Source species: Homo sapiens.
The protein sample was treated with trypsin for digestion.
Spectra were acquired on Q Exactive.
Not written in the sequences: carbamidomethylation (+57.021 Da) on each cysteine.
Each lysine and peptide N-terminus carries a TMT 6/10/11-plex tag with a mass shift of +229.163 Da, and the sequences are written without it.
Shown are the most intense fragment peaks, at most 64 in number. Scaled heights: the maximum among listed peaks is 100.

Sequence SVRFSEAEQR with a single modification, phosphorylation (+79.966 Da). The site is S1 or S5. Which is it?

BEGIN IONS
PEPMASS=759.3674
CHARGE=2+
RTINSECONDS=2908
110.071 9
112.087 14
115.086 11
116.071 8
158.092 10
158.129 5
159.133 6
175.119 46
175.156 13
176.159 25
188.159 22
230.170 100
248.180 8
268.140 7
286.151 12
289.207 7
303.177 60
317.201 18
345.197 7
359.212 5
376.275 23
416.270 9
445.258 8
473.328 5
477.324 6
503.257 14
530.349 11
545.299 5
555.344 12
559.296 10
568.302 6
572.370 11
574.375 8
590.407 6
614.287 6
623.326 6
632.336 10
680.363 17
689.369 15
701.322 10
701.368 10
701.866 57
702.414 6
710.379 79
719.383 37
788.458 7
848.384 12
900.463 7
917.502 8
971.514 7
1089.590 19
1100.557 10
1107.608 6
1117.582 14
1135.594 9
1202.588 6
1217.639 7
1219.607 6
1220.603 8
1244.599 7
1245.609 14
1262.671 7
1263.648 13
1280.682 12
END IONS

b1 at 317.201, b2 at 416.270 and b3 at 572.370 will fit S5 but will not fit S1. site: S5 | peptide: SVRFS[Phospho]EAEQR.

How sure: firm
Explained peaks: 112.087 (imm(R-NH3)), 158.092 (y1-NH3), 175.119 (y1), 230.170 (intact tag), 286.151 (y2-NH3), 289.207 (a1), 303.177 (y2), 317.201 (b1), 416.270 (b2), 503.257 (y4), 555.344 (b3-NH3), 559.296 (b8-H3PO4++), 572.370 (b3), 614.287 (y5-H2O), 623.326 (b9-H3PO4++), 701.322 (y6-H3PO4), 702.414 (b4-NH3), 710.379 (p-H3PO4++), 788.458 (b5-H3PO4), 848.384 (y7-H3PO4), 917.502 (b6-H3PO4), 1117.582 (b8-H3PO4)